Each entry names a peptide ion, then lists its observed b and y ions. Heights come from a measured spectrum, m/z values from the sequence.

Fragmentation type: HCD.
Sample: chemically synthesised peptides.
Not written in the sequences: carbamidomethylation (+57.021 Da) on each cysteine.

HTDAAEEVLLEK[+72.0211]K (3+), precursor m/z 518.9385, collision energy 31
147.11	568	y1
239.11	617	b2
248.61	87	b5++
313.13	182	b6++
347.23	387	y2
377.65	80	b7++
425.18	999	b4
476.27	463	y3
496.22	343	b5
589.36	640	y4
625.26	341	b6
702.44	399	y5
709.37	158	y12++
754.30	897	b7
801.51	166	y6
853.37	407	b8
930.55	116	y7
966.45	32	b9

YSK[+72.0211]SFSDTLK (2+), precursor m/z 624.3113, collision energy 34
147.11	269	y1
251.10	98	b2
260.20	117	y2
361.24	197	y3
451.22	94	b3
476.27	71	y4
499.26	81	y8++
542.78	35	y9++
563.30	251	y5
710.37	343	y6
797.40	999	y7
997.52	329	y8
1084.55	389	y9

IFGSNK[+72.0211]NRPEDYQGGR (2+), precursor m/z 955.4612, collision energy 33
175.12	113	y1
232.14	31	y2
261.16	65	b2
289.16	92	y3
318.18	47	b3
417.22	53	y4
519.26	15	b5
539.26	32	y9++
580.28	999	y5
695.31	177	y6
696.34	56	y11++
753.36	16	y12++
825.38	51	y14++
921.41	417	y8
989.52	119	b8
1215.61	110	b10
1330.64	659	b11
1493.70	30	b12
1621.76	21	b13
1735.80	30	b15

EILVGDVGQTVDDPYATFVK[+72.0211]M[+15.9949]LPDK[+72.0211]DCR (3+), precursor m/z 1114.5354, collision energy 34
175.12	795	y1
225.59	156	y3++
243.13	999	b2
356.22	708	b3
455.29	244	b4
627.33	437	b6
726.40	206	b7
911.48	219	b9
1341.65	286	b13

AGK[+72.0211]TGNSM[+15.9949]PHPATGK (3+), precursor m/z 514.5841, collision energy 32
129.07	312	b2
147.11	299	y1
204.13	260	y2
244.13	55	b5++
305.18	166	y3
329.18	999	b3
354.20	195	y7++
376.22	263	y4
430.23	115	b4
471.23	276	y9++
473.27	654	y5
487.25	61	b5
528.25	45	y10++
556.76	471	y11++
607.29	779	y12++
619.29	125	b12++
707.38	707	y7
854.42	250	y8

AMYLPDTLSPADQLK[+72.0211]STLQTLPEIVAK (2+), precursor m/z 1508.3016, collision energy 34
147.11	85	y1
203.08	428	b2
218.15	130	y2
317.22	271	y3
366.15	740	b3
430.30	103	y4
479.23	71	b4
656.40	999	y6
769.48	171	y7
870.53	148	y8
998.59	157	y9
1212.72	79	y11
1299.75	162	y12

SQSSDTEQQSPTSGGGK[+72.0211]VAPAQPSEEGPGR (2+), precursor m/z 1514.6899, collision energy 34
175.12	46	y1
216.10	50	b2
232.14	14	y2
329.19	57	y3
386.21	233	y4
505.19	24	b5
515.26	105	y5
606.24	30	b6
644.30	45	y6
731.33	20	y7
735.28	32	b7
828.38	803	y8
863.34	62	b8
956.44	85	y9
975.98	14	y20++
991.40	43	b9
1027.48	29	y10
1078.43	59	b10
1124.53	999	y11
1195.57	458	y12
1294.64	132	y13
1494.75	17	y14
1551.78	35	y15
1608.80	30	y16
1665.82	51	y17
1752.85	31	y18
1950.95	85	y20

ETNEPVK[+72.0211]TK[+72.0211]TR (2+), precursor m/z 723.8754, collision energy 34
175.12	89	y1
231.10	32	b2
276.17	44	y2
345.14	50	b3
389.23	5	y5++
438.76	5	y6++
474.18	29	b4
476.28	70	y3
487.29	218	y7++
571.24	5	b5
577.33	232	y4
670.30	6	b6
777.45	269	y5
876.51	108	y6
973.57	999	y7
1102.61	85	y8
1216.65	64	y9

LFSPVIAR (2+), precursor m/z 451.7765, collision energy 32
175.12	142	y1
246.16	54	y2
261.16	297	b2
278.18	268	y5++
321.70	91	y6++
348.19	62	b3
359.24	161	y3
445.24	5	b4
458.31	115	y4
555.36	539	y5
642.39	999	y6
789.46	183	y7

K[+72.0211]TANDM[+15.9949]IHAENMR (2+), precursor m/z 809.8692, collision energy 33
175.12	176	y1
302.17	207	b2
306.16	67	y2
373.21	110	b3
379.17	80	y6++
420.20	209	y3
487.25	50	b4
509.23	45	y8++
549.24	270	y4
566.75	32	y9++
602.28	135	b5
620.28	695	y5
623.77	76	y10++
659.29	186	y11++
709.81	125	y12++
749.31	22	b6
757.34	999	y6
862.40	15	b7
870.43	305	y7
999.46	65	b8
1017.46	110	y8
1070.49	44	b9
1132.49	106	y9
1199.54	19	b10
1246.53	113	y10
1313.58	17	b11
1317.57	184	y11
1418.62	66	y12

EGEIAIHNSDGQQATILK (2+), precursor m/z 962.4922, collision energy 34
147.11	803	y1
260.20	844	y2
316.11	767	b3
373.28	442	y3
474.33	690	y4
500.24	527	b5
656.34	516	y12++
1174.61	777	y11
1311.67	999	y12

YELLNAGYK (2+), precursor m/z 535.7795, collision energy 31
147.11	923	y1
293.11	990	b2
310.18	112	y2
367.20	192	y3
389.73	56	y7++
406.20	244	b3
438.23	192	y4
552.28	294	y5
665.36	513	y6
704.36	70	b6
778.45	999	y7
907.49	454	y8

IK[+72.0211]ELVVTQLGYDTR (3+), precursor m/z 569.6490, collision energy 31
175.12	134	y1
222.13	2	b3++
276.17	676	y2
314.21	230	b2
328.20	28	b5++
362.68	16	y6++
377.74	32	b6++
391.19	65	y3
426.71	8	y7++
428.26	85	b7++
443.25	262	b3
477.24	8	y8++
492.29	24	b8++
554.26	133	y4
556.33	222	b4
577.34	3	b10++
611.28	999	y5
655.40	421	b5
724.36	390	y6
754.47	143	b6
766.91	1	b13++
797.43	3	y13++
852.42	114	y7
855.52	17	b7
953.47	90	y8
983.58	33	b8
1052.54	1	y9
1096.66	2	b9

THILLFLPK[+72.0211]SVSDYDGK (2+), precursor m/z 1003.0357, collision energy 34
147.11	33	y1
204.13	114	y2
239.11	999	b2
319.16	72	y3
352.20	939	b3
465.28	400	b4
482.22	106	y4
578.37	247	b5
584.28	15	y10++
597.25	65	y5
684.28	234	y6
725.43	313	b6
783.35	95	y7
838.52	108	b7
870.38	233	y8
1070.50	52	y9
1167.55	844	y10
1280.64	203	y11
1427.71	190	y12
1540.79	94	y13
1653.87	98	y14
1766.96	31	y15